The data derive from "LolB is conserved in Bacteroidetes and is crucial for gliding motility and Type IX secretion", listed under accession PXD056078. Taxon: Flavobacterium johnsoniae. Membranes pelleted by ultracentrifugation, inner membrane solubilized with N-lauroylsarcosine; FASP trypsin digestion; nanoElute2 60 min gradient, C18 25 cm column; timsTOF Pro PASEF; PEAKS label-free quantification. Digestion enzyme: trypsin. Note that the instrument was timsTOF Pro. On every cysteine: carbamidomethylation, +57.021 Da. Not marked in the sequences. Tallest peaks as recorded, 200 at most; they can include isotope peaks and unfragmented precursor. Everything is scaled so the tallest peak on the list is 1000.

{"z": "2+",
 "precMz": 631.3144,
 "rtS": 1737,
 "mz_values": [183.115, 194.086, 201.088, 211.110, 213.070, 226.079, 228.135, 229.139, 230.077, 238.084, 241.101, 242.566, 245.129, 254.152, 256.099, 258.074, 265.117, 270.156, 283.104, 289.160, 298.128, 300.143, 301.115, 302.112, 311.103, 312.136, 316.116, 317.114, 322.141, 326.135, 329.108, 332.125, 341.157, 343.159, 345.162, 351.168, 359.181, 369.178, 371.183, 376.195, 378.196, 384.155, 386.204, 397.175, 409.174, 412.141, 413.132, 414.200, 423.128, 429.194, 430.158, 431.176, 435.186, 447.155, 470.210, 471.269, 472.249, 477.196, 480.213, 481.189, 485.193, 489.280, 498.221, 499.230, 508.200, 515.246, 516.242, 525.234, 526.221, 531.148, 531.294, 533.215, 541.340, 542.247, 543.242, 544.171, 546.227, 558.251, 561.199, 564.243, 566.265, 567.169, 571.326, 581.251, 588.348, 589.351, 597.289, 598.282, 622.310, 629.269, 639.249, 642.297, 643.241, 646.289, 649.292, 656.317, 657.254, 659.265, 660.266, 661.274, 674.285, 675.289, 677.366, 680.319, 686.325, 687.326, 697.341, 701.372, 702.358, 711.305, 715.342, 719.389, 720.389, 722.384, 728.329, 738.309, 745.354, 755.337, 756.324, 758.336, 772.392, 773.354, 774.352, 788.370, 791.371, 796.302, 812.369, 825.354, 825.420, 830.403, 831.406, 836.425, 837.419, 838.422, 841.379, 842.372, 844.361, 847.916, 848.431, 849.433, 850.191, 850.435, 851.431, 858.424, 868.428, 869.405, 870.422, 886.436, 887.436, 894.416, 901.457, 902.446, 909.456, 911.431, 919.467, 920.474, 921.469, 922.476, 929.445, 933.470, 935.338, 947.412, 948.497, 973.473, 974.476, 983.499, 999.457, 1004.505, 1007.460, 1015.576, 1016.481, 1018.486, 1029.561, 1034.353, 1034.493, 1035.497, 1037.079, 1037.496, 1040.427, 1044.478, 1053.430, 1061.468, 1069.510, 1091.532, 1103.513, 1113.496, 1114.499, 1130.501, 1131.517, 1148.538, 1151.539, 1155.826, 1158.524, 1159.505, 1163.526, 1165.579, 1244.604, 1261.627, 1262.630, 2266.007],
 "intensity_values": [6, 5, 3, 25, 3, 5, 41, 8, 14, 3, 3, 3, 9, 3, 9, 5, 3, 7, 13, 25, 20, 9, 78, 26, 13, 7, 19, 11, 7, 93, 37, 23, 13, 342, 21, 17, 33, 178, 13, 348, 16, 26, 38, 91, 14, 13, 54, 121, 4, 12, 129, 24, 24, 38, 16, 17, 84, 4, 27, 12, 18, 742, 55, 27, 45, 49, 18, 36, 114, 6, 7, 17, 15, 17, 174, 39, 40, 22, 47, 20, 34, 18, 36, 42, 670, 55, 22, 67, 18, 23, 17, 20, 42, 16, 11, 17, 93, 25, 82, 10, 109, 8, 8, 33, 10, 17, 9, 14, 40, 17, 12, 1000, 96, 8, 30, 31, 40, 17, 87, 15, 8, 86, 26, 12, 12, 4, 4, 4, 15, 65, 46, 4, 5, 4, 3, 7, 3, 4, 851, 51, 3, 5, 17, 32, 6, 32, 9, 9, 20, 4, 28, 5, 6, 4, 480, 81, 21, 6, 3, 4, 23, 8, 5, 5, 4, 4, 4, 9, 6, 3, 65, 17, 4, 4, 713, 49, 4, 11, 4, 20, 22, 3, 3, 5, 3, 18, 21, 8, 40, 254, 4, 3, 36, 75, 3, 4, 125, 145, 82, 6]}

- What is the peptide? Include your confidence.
  LNDAEMVLSNR, probability 0.99

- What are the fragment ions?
  201.088 -> int. AE, 211.110 -> b2-NH3, 228.135 -> b2, 229.139 -> b2 M+1, 230.077 -> int. ND, 289.160 -> y2, 301.115 -> int. NDA, 316.116 -> int. DAE, 326.135 -> b3-NH3, 343.159 -> b3, 376.195 -> y3, 386.204 -> a4, 397.175 -> b4-NH3, 414.200 -> b4, 430.158 -> int. NDAE, 447.155 -> int. DAEM, 471.269 -> y4-H2O, 472.249 -> y4-NH3, 489.280 -> y4, 515.246 -> a5, 525.234 -> b5-H2O, 526.221 -> b5-NH3, 543.242 -> b5, 566.265 -> y10-NH3++, 571.326 -> y5-NH3, 588.348 -> y5, 589.351 -> y5 M+1, 622.310 -> precursor-H2O++, 646.289 -> a6, 657.254 -> b6-NH3, 674.285 -> b6, 675.289 -> b6 M+1, 701.372 -> y6-H2O, 702.358 -> y6-NH3, 719.389 -> y6, 720.389 -> y6 M+1, 745.354 -> a7, 755.337 -> b7-H2O, 756.324 -> b7-NH3, 773.354 -> b7, 774.352 -> b7 M+1, 848.431 -> y7, 849.433 -> y7 M+1, 850.435 -> y7 M+2, 868.428 -> b8-H2O, 869.405 -> b8-NH3, 886.436 -> b8, 901.457 -> y8-H2O, 902.446 -> y8-NH3, 919.467 -> y8, 920.474 -> y8 M+1, 921.469 -> y8 M+2, 922.476 -> y8 M+3, 973.473 -> b9, 974.476 -> b9 M+1, 1016.481 -> y9-H2O, 1034.493 -> y9, 1035.497 -> y9 M+1, 1069.510 -> b10-H2O, 1131.517 -> y10-NH3, 1148.538 -> y10, 1261.627 -> precursor, 1262.630 -> precursor M+1